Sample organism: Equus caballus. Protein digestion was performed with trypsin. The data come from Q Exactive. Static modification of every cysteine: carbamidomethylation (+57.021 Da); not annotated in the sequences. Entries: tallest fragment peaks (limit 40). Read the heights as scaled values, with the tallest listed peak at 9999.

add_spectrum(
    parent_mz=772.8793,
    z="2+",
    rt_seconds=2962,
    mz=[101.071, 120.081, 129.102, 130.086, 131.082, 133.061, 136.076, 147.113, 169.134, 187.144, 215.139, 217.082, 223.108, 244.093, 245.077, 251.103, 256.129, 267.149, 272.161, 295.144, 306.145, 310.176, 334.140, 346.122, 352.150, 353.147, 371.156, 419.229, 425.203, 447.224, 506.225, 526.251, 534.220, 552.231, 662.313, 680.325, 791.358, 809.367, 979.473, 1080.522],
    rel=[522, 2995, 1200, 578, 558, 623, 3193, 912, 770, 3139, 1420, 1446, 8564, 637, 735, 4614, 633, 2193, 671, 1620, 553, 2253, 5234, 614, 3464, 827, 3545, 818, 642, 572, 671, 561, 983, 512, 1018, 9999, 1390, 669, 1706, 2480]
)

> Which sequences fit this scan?
1. SYTITGLQ[Deamidated]PGTDYK - 99%

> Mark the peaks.
147.113 [y1]; 310.176 [y2]; 425.203 [y3]; 526.251 [y4]; 680.325 [y6]; 809.367 [y7]; 979.473 [y9]; 1080.522 [y10]; 251.103 [b2]; 352.150 [b3]; 129.102 [y1-H2O]; 130.086 [y1-NH3]; 662.313 [y6-H2O]; 791.358 [y7-H2O]; 334.140 [b3-H2O]; 447.224 [b4-H2O]; 223.108 [a2]; 187.144 [int. TI-CO]; 215.139 [int. TI]; 217.082 [int. TD]; 256.129 [int. PGT]; 272.161 [int. ITG]; 371.156 [int. PGTD]; 534.220 [int. PGTDY]; 136.076 [immonium Y]

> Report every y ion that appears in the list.
y1, y2, y3, y4, y6, y7, y9 and y10.

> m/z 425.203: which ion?
At m/z 425.203: y3, corresponding to the last 3 residues (DYK), charge 1+.

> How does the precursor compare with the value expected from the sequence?
Compared with the calculated m/z (772.8776), the error amounts to +2.2 ppm.

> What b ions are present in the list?
b2 and b3.